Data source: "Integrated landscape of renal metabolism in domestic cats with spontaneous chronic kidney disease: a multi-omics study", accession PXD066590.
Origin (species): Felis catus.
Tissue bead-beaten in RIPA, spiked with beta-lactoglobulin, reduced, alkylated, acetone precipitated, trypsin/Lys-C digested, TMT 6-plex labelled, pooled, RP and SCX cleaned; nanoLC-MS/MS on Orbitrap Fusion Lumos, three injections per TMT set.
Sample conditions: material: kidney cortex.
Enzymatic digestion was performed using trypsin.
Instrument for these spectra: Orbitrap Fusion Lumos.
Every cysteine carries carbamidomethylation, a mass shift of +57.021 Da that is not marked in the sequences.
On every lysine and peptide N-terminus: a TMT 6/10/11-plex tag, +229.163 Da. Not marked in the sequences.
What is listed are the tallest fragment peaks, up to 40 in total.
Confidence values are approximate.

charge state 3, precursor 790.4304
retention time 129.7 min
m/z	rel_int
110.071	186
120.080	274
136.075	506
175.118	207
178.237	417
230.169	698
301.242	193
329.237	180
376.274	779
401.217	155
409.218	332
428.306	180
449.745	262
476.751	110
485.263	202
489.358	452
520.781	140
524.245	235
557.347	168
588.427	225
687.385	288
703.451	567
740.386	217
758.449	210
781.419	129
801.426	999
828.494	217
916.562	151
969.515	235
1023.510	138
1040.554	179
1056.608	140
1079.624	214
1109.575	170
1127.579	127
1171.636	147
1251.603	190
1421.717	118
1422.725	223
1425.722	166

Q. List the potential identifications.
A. LSEQNPAASYYNVDVLK, probability 0.99

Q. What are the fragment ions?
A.
| m/z | ion |
|---|---|
| 376.274 | y1 |
| 489.358 | y2 |
| 588.427 | y3 |
| 703.451 | y4 |
| 916.562 | y6 |
| 1079.624 | y7 |
| 687.385 | b4 |
| 801.426 | b5 |
| 969.515 | b7 |
| 1040.554 | b8 |
| 1127.579 | b9 |
| 1109.575 | b9-H2O |
| 136.075 | Y immonium |
| 230.169 | whole tag |

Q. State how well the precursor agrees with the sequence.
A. Computed m/z 790.4300, giving +0.6 ppm error.